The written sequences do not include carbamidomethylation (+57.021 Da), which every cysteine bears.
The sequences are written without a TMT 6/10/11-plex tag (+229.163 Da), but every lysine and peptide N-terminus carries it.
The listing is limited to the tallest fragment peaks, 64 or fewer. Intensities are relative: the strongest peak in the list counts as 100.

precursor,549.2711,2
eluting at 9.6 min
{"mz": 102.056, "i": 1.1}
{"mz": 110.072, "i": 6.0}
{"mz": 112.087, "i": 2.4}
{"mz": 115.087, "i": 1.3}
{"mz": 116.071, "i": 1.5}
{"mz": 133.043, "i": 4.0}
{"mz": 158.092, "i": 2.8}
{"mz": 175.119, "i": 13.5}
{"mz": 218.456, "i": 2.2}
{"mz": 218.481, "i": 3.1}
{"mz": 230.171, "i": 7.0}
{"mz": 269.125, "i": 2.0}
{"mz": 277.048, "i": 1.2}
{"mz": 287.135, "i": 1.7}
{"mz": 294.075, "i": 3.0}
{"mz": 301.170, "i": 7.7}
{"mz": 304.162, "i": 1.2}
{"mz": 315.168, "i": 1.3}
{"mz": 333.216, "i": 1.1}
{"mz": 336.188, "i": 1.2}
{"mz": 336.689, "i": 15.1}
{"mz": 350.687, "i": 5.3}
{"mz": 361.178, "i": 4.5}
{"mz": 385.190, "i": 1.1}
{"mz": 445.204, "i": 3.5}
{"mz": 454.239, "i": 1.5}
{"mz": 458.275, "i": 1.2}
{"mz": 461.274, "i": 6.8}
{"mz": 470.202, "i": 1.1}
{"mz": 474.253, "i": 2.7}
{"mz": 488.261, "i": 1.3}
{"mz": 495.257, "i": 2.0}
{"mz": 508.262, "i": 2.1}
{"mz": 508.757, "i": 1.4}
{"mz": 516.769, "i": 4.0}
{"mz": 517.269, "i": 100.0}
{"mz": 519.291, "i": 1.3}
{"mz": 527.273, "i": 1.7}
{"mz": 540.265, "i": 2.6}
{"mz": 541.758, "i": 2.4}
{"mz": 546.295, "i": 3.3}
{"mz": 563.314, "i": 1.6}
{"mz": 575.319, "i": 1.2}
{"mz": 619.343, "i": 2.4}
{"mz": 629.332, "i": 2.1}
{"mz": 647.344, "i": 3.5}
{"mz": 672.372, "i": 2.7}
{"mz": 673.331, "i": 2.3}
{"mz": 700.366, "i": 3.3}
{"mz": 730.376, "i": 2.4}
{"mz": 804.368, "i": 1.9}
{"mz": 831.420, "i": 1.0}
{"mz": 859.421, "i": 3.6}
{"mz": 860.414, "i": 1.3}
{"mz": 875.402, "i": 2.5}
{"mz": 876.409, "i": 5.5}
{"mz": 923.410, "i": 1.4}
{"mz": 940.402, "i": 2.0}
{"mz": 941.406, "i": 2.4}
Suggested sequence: MGQTM[Oxidation]ER, highly likely, 90%
Theoretical neutral mass: 1096.5208 Da
Precursor error: +6.2 ppm
Matched intensity: 57%
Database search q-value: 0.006
Source protein: Heterogeneous nuclear ribonucleoprotein M (Hnrnpm, Q62826)
Location: 432-438
Order not fixed by the main ion series: M1-Q3
Labelled peaks:
- 175.119: y1
- 304.162: y2
- 546.295: b3
- 647.344: b4
- 923.410: b6
- 158.092: y1-NH3
- 287.135: y2-NH3
- 673.331: y6-CH4SO
- 629.332: b4-H2O
- 730.376: b5-CH4SO
- 859.421: b6-CH4SO
- 333.216: a1
- 619.343: a4
- 517.269: p-CH4SO²⁺
- 540.265: p-H2O²⁺
- 102.056: imm E
- 112.087: imm R-NH3
- 230.171: intact tag

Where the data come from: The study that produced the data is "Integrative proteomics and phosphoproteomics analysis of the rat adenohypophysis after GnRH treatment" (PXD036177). Biological source: Rattus norvegicus. Sample details: material: adenohypophysis; multiplexed conditions: negative control and GnRH (gonadorelin) treated. The proteins were cleaved with trypsin. These are HCD spectra acquired on Q Exactive HF.